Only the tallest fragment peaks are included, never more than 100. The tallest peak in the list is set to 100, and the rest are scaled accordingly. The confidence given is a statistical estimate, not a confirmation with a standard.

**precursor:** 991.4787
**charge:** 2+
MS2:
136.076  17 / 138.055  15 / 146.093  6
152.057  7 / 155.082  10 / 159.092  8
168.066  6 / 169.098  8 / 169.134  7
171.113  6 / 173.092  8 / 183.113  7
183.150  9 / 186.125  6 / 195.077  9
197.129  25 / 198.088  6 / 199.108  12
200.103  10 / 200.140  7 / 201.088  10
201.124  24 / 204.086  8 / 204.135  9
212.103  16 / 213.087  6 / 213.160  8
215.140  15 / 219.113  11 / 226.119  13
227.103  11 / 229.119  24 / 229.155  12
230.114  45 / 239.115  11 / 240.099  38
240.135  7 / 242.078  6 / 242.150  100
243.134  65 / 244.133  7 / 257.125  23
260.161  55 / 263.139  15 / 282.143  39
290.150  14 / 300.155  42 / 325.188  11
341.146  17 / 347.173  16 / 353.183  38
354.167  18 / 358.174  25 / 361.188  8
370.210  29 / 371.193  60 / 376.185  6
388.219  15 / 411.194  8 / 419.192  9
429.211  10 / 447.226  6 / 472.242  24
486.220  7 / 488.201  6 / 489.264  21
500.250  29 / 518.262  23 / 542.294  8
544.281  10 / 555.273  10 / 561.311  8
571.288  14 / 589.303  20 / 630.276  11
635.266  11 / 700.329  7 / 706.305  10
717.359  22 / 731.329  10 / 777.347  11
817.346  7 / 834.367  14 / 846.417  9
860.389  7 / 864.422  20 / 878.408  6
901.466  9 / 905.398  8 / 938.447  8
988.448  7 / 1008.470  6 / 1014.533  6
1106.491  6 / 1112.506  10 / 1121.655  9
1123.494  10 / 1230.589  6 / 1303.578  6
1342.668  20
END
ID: EVAAFAQFGSDLDAATQQL (confidence 99%)
Modifications: none
Formula: C87H132N22O31
Theoretical neutral mass: 1980.9429 Da
Precursor error: -0.0 ppm
Explained intensity: 51%
Measured neutral mass: 1980.943 Da
Peptide ends: one end was not made by the enzyme
Annotation:
260.161,y2
388.219,y3
489.264,y4
229.119,b2
300.155,b3
371.193,b4
518.262,b5
589.303,b6
717.359,b7
864.422,b8
1008.470,b10
1123.494,b11
242.150,y2-H2O
243.134,y2-NH3
370.210,y3-H2O
472.242,y4-NH3
542.294,y5-H2O
282.143,b3-H2O
353.183,b4-H2O
500.250,b5-H2O
571.288,b6-H2O
700.329,b7-NH3
846.417,b8-H2O
1106.491,b11-NH3
201.124,a2
290.150,int AAF
347.173,int FAQ
358.174,int TQQ
361.188,int AAFA
429.211,int ATQQ

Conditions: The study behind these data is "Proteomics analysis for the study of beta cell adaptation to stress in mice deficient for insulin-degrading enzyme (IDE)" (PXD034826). The sample was prepared from Mus musculus. Sample details: strain: NOD; material: pancreatic islets. Proteins were subjected to digestion with trypsin. Instrument: timsTOF. Fragment peaks have been charge-reduced to 1+ wherever their charge could be determined.